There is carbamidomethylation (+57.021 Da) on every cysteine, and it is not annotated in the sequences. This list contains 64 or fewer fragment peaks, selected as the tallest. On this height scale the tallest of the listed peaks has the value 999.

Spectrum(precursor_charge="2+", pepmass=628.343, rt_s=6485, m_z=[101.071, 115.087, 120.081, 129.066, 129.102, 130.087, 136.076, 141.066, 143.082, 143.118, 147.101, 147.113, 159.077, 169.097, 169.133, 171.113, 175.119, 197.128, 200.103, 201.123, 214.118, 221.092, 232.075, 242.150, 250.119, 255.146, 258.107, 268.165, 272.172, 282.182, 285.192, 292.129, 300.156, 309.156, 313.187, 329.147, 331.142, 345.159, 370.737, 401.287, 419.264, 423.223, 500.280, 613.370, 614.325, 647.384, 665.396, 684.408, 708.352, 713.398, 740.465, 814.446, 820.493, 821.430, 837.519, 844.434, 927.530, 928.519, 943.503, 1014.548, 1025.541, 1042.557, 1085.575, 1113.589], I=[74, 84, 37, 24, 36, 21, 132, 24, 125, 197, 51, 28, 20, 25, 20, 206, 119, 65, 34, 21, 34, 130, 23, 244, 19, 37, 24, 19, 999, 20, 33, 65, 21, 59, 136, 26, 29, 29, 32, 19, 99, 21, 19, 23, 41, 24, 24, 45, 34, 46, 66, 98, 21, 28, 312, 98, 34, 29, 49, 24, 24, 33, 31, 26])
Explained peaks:
- 115.09: internal AA-CO
- 143.08: internal AA
- 143.12: a2
- 171.11: b2
- 175.12: y1
- 232.08: internal CA
- 242.15: b3
- 255.15: y2-NH3
- 272.17: y2
- 285.19: a4
- 313.19: b4
- 331.14: internal AVC
- 345.16: internal CAL
- 500.28: y4
- 613.37: y5
- 684.41: y6
- 844.43: y7
- 943.50: y8
- 1014.55: y9
- 1085.58: y10
Peptide call: AVAAVCALLDPR (90%)
Modified residues: only the fixed ones; Calculated monoisotopic mass: 1254.6754 Da; Matched intensity: 56%; Cleavages seen: 9 of 11; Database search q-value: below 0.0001; Protein match: Central apparatus associated protein C1a-86 (CHLRE_02g112100v5, Q45QX3); Position in protein: 227-238; Neutral mass: 1254.671 Da
Likely interfering peptide: YGAQPPIELLR (2+), giving b2 221.09, b3 292.13, y3 401.29, y6 740.47, y7 837.52

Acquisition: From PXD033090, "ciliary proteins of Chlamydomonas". In terms of species, the sample is from Chlamydomonas reinhardtii. Sample details: strain: 21gr (CC-1690, mt+); genotype: wild type; material: cilia. Protein cleavage by trypsin. Instrument: Q Exactive HF, HCD.